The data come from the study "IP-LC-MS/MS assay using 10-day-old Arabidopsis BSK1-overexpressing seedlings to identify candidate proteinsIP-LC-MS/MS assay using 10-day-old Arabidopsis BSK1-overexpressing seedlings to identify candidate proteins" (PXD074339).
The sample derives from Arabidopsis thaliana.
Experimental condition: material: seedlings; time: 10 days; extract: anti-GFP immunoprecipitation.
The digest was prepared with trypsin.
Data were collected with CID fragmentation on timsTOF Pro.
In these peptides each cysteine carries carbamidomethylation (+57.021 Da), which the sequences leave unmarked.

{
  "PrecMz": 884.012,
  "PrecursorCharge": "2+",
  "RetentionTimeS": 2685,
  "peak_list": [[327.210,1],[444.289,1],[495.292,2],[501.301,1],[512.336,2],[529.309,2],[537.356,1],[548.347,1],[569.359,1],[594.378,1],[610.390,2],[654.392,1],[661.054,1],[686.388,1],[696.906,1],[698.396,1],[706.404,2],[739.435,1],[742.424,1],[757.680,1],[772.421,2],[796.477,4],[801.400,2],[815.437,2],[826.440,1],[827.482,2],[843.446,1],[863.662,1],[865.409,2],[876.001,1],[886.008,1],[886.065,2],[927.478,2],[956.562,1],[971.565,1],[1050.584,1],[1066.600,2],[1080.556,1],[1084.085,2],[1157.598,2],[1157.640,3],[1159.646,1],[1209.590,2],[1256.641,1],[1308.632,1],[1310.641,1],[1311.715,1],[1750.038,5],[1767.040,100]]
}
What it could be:
* LAVLNVADNRISGSIPK, 90%
Modifications: none | Chemical formula: C77H135N23O24 | Backbone bonds with an ion: 7 of 16 | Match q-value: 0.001 | Measured neutral mass: 1766.009 Da | Residues the ladder does not order: A2-V3, L4-V6, A7-D8, N9-R10, I11-S12, S14-K17
Ion assignments:
444.289 → y(4)
501.301 → y(5)
610.390 → b(6)
742.424 → y(14) 2+
796.477 → b(8)
827.482 → y(16) 2+
971.565 → y(9)
1066.600 → b(10)
1157.640 → y(11)